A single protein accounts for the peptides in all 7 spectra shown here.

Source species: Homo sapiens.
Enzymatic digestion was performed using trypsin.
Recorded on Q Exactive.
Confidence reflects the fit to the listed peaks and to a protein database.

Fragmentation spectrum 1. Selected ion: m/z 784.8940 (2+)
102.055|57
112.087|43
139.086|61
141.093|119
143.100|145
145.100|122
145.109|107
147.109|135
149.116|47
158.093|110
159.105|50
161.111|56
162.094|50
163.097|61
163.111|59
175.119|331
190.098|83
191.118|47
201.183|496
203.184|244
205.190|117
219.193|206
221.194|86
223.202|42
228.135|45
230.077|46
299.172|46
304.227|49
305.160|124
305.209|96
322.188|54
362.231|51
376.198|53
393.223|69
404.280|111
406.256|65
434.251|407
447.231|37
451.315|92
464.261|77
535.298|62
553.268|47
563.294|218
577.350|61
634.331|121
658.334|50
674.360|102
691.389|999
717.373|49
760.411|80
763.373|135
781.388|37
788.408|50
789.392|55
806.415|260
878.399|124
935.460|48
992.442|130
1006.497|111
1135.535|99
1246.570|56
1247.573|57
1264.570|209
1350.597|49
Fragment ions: {"y1 +R": 175.119, "y2 +F": 322.188, "y3 +A": 393.223, "y4 +A": 464.261, "y5 +L": 577.350, "y6 +N": 691.389, "y7 +N[Deamidated]": 806.415, "y8 +E": 935.460, "y9 +A": 1006.497, "y10 +E": 1135.535, "b1 +[iTRAQ8plex]-E": 434.251, "b2 +E": 563.294, "b3 +A": 634.331, "b4 +E": 763.373, "b5 +N[Deamidated]": 878.399, "b6 +N": 992.442, "y1-NH3": 158.093, "y2-NH3": 305.160, "y3-NH3": 376.198, "y4-NH3": 447.231, "y6-NH3": 674.360, "y7-NH3": 789.392, "a1": 406.256, "a2": 535.298, "internal NL": 228.135, "internal N[Deamidated]N": 230.077, "internal NLA": 299.172, "immonium E": 102.055, "immonium R-NH3": 112.087}
ID: [iTRAQ8plex]-EEAEN[Deamidated]NLAAFR, 0.99

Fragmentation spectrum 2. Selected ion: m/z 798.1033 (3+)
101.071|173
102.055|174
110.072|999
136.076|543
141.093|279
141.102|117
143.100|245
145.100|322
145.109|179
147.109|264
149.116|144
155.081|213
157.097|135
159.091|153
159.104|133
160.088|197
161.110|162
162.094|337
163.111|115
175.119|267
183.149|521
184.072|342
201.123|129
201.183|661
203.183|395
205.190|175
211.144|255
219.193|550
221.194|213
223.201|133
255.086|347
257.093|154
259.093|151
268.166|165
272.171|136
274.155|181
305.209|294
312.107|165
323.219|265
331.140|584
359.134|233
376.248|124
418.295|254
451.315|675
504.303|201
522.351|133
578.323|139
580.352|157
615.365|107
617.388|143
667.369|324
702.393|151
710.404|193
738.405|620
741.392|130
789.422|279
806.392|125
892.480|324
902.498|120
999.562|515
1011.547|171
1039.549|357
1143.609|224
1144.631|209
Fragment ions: {"y1 +R": 175.119, "y2 +P": 272.171, "y5 +PVF": 615.365, "y6 +S": 702.393, "y7 +S": 789.422, "y8 +L": 902.498, "y9 +P": 999.562, "y11 +GS": 1143.609, "b4": 667.369, "b5 +A": 738.405, "b7 +PG": 892.480, "b8 +F": 1039.549, "a8": 1011.547, "internal PLG": 268.166, "cleaved tag": 305.209}
ID: [iTRAQ8plex]-TFGGAPGFPLGSPLSSPVFPR, 0.99

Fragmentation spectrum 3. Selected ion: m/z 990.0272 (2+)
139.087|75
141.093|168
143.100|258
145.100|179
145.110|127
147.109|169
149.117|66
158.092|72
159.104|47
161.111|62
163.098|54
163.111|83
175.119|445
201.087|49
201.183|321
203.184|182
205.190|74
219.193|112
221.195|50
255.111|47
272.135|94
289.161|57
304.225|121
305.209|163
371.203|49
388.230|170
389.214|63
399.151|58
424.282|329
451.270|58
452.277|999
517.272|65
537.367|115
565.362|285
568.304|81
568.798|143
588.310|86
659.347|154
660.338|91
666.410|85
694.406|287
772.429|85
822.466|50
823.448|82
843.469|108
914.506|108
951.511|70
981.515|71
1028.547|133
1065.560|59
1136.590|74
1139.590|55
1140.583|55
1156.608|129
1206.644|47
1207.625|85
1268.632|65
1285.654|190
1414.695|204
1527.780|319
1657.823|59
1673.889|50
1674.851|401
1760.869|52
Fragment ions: {"y1 +R": 175.119, "y2 +N": 289.161, "y3 +V": 388.230, "y4 +E": 517.272, "y5 +A": 588.310, "y6 +A": 659.347, "y7 +L": 772.429, "y8 +A": 843.469, "y9 +A": 914.506, "y10 +N": 1028.547, "y11 +Q": 1156.608, "y12 +Q[Deamidated]": 1285.654, "y13 +E": 1414.695, "y14 +L": 1527.780, "b1 +[iTRAQ8plex]-F": 452.277, "b2 +L": 565.362, "b3 +E": 694.406, "b4 +Q[Deamidated]": 823.448, "b5 +Q": 951.511, "b6 +N": 1065.560, "b7 +A": 1136.590, "b8 +A": 1207.625, "y1-NH3": 158.092, "y2-NH3": 272.135, "y3-NH3": 371.203, "y11-NH3": 1139.590, "y12-NH3": 1268.632, "a1": 424.282, "a2": 537.367, "a3": 666.410, "p-NH3 2+": 981.515, "internal AE": 201.087}
ID: [iTRAQ8plex]-FLEQ[Deamidated]QNAALAAEVNR, 0.90; alternatively [iTRAQ8plex]-FLEQQ[Deamidated]NAALAAEVNR, 0.05

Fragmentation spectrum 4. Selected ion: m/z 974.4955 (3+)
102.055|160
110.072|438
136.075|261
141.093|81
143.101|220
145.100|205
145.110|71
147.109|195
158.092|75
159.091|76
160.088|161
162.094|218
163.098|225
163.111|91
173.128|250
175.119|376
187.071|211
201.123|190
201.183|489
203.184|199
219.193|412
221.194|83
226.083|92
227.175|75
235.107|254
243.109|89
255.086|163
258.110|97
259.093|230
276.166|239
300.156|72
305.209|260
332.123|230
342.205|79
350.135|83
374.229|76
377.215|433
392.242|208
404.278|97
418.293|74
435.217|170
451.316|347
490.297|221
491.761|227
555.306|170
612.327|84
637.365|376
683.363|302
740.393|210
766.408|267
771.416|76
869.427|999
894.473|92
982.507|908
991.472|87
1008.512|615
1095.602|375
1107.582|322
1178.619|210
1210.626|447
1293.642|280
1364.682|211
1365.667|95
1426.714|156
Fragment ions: {"y1 +R": 175.119, "y2 +T": 276.166, "y3 +T": 377.215, "y4 +L": 490.297, "y5 +F": 637.365, "y6 +E": 766.408, "y7 +Q": 894.473, "y8 +N": 1008.512, "y9 +V": 1107.582, "y10 +A": 1178.619, "y11 +D": 1293.642, "y12 +A": 1364.682, "b1 +[iTRAQ8plex]-S": 392.242, "b2 +Y": 555.306, "b3 +G": 612.327, "b4 +A": 683.363, "b5 +G": 740.393, "b6 +E": 869.427, "b7 +L": 982.507, "b8 +L": 1095.602, "b9 +D": 1210.626, "y1-NH3": 158.092, "y8-NH3": 991.472, "b11-H2O": 1426.714, "internal SL-CO": 173.128, "internal GE": 187.071, "internal SL": 201.123, "internal LL": 227.175, "internal FS": 235.107, "internal NQ": 243.109, "internal QE": 258.110, "internal GEL": 300.156, "internal DFS-H2O": 332.123, "internal LLD": 342.205, "internal DFS": 350.135, "immonium E": 102.055, "immonium Y": 136.075}
ID: [iTRAQ8plex]-SYGAGELLDFSLADAVNQEFLTTR, 0.99

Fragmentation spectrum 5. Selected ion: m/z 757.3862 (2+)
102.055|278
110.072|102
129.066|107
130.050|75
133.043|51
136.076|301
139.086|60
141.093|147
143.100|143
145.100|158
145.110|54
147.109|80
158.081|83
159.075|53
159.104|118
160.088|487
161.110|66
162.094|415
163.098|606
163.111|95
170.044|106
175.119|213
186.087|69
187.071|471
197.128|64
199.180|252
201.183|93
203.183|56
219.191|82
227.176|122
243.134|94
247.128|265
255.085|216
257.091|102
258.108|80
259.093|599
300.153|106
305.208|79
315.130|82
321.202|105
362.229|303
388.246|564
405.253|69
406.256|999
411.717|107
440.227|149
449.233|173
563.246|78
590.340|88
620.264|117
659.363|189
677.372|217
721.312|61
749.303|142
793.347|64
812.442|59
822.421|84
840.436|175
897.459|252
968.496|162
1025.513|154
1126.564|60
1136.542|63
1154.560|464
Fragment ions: {"y2 +LD": 247.128, "b1 +[iTRAQ8plex]-T": 406.256, "b3 +PS": 590.340, "b4 +S": 677.372, "b5 +Y": 840.436, "b6 +G": 897.459, "b7 +A": 968.496, "b8 +G": 1025.513, "b9 +E": 1154.560, "b4-H2O": 659.363, "b5-H2O": 822.421, "b9-H2O": 1136.542, "a5": 812.442, "a9": 1126.564, "internal GAG": 186.087, "internal AGE": 258.108, "internal GEL": 300.153, "internal GAGE": 315.130, "internal PSSYGA": 563.246, "immonium E": 102.055, "immonium Y": 136.076, "cleaved tag": 305.208}
ID: [iTRAQ8plex]-TPSSYGAGELLD, 0.99

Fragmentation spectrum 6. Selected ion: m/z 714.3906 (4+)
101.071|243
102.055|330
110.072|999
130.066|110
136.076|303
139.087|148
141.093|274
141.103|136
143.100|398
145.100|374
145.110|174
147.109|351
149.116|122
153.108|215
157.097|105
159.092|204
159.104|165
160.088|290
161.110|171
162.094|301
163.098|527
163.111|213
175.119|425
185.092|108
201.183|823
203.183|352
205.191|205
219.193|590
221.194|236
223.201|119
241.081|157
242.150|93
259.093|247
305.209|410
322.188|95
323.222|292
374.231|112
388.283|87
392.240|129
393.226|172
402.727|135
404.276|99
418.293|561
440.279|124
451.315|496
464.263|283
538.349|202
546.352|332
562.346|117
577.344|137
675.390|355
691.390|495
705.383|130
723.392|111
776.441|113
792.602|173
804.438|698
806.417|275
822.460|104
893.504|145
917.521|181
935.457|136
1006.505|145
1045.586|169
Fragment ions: {"y1 +R": 175.119, "y2 +F": 322.188, "y3 +A": 393.226, "y4 +A": 464.263, "y5 +L": 577.344, "y6 +N": 691.390, "y7 +N[Deamidated]": 806.417, "y8 +E": 935.457, "y9 +A": 1006.505, "b1 +[iTRAQ8plex]-L": 418.293, "b2 +Q": 546.352, "b3 +E": 675.390, "b4 +E": 804.438, "b5 +I": 917.521, "b6 +Q": 1045.586, "a4": 776.441, "immonium Q": 101.071, "immonium E": 102.055}
ID: [iTRAQ8plex]-LQEEIQLK[iTRAQ8plex]EEAEN[Deamidated]NLAAFR, 0.95

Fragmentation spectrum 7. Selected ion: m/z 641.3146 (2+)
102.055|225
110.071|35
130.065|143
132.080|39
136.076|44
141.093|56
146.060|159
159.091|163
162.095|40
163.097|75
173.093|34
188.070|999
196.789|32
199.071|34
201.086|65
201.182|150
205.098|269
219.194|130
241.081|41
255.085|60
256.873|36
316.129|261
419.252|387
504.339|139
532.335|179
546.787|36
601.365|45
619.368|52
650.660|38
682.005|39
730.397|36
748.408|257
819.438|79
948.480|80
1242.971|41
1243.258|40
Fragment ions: {"y1 +W": 205.098, "b1 +[iTRAQ8plex]-N": 419.252, "b2 +I": 532.335, "b3 +S": 619.368, "b4 +E": 748.408, "b5 +A": 819.438, "b6 +E": 948.480, "y2-H2O": 316.129, "b3-H2O": 601.365, "b4-H2O": 730.397, "a2": 504.339, "internal EA": 201.086, "immonium E": 102.055, "immonium W": 159.091}
ID: [iTRAQ8plex]-NISEAEEW, 0.99

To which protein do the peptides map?
Desmin (DES, P17661).

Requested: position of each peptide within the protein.
TFGGAPGFPLGSPLSSPVFPR (17-37), TPSSYGAGELLD (79-90), SYGAGELLDFSLADAVNQEFLTTR (82-105), FLEQQNAALAAEVNR (128-142), LQEEIQLKEEAENNLAAFR (194-212), EEAENNLAAFR (202-212), NISEAEEW (288-295).

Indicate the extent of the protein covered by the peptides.
90 of its 470 residues (19%).